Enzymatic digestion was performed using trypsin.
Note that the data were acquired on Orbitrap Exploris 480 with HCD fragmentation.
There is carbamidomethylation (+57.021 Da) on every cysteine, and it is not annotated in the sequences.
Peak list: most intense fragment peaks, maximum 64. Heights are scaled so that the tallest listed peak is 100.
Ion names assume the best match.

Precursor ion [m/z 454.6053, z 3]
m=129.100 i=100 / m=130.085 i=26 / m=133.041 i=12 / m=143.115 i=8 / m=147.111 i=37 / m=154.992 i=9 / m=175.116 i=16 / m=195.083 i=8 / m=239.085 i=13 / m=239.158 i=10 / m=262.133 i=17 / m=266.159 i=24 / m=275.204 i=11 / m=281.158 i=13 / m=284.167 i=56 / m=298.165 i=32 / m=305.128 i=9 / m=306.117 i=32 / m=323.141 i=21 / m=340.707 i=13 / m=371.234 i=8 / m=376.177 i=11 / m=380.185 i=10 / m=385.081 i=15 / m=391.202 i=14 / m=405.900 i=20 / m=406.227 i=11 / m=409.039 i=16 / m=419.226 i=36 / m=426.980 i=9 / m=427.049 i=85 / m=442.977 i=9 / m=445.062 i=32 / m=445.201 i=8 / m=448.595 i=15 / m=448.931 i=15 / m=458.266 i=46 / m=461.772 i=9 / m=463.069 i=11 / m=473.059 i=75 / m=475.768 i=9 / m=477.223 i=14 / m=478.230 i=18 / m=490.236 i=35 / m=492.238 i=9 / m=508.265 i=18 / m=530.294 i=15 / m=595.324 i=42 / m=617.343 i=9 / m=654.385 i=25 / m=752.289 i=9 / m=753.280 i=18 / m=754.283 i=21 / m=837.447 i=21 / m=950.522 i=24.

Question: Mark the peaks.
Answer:
147.111  y1+ +K
275.204  y2+ +K
654.385  y5+ +ELH
371.234  b3+ +RLT
458.266  b4+ +S
595.324  b5+ +H
298.165  b5++
837.447  b7+ +LE
419.226  b7++
950.522  b8+ +L
475.768  b8++
129.100  y1-H2O+
130.085  y1-NH3+
448.595  p-H2O+++
380.185  internal HLE
448.931  p-H2O+++ isotope

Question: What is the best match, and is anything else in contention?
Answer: {"RLTSHLELHKK": 0.99}

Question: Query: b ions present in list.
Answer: b3, b4, b5, b7 and b8.

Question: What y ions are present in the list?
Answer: y1, y2 and y5.

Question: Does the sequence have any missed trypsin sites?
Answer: 2, namely after R1 and K10.